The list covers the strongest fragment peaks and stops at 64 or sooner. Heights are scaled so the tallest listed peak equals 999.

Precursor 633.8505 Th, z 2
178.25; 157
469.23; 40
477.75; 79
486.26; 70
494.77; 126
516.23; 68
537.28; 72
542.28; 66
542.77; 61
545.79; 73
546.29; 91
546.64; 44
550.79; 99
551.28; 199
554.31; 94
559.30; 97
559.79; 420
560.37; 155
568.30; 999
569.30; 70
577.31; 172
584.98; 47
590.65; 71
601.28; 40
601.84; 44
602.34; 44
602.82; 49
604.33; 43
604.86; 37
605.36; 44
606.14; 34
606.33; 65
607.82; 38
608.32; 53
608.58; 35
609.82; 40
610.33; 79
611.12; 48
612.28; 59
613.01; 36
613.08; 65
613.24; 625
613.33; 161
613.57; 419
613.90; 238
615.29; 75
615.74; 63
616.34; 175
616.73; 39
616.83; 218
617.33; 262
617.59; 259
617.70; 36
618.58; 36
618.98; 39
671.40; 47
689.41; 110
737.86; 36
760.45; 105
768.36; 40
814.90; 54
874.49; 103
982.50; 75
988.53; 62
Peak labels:
982.50 y8+
560.37 b4+
689.41 b5+
760.45 b6+
874.49 b7+
988.53 b8+
494.77 b8++
568.30 b9++
671.40 b5-H2O+
486.26 b8-NH3++
559.30 b9-H2O++
559.79 b9-NH3++
Peptide: KRFKEANNFL, 0.99
Modifications: none
Calculated mass: 1265.6881 Da
Error: -1.3 ppm
Share of listed intensity explained: 32%
Bonds covered: 7 of 9

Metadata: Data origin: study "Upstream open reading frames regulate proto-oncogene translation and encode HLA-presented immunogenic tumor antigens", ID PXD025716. The sample originates from Homo sapiens. Conditions of this sample: material: CD34-enriched hematopoietic progenitor cells from mobilized blood; clinical group: benign (no hematological malignancy); extract: HLA class I peptides (W6/32 immunoaffinity); method: nano-LC-MS/MS, Orbitrap Fusion Lumos, CID, positive. Protease: none. Fragmentation type: CID.